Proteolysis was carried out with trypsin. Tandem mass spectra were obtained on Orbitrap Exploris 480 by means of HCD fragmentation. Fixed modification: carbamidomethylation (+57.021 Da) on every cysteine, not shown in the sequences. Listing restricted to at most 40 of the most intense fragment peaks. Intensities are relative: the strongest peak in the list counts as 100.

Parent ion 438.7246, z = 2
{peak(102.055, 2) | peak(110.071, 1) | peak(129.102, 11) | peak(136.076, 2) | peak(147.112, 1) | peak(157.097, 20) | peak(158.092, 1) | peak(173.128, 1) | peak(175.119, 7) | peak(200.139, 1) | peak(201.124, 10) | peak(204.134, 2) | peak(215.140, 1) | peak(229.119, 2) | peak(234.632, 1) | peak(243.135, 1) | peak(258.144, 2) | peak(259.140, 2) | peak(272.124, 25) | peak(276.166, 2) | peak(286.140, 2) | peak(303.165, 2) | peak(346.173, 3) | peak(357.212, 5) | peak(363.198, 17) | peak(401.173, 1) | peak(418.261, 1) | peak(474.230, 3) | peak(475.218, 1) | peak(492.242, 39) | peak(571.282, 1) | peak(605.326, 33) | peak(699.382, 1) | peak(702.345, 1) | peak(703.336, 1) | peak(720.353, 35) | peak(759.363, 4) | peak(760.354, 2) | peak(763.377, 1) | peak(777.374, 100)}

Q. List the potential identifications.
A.
  VGDIESTR (0.99)

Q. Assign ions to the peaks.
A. 175.119: y(1), 276.166: y(2), 363.198: y(3), 492.242: y(4), 605.326: y(5), 303.165: y(5)++, 720.353: y(6), 777.374: y(7), 157.097: b(2), 272.124: b(3), 158.092: y(1)-NH3, 259.140: y(2)-NH3, 346.173: y(3)-NH3, 474.230: y(4)-H2O, 475.218: y(4)-NH3, 702.345: y(6)-H2O, 759.363: y(7)-H2O, 760.354: y(7)-NH3, 129.102: a(2), 201.124: int(DI-CO), 215.140: int(IE-CO), 229.119: int(DI), 243.135: int(IE), 286.140: int(GDI), 102.055: imm E

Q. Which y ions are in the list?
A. y1, y2, y3, y4, y5, y6 and y7.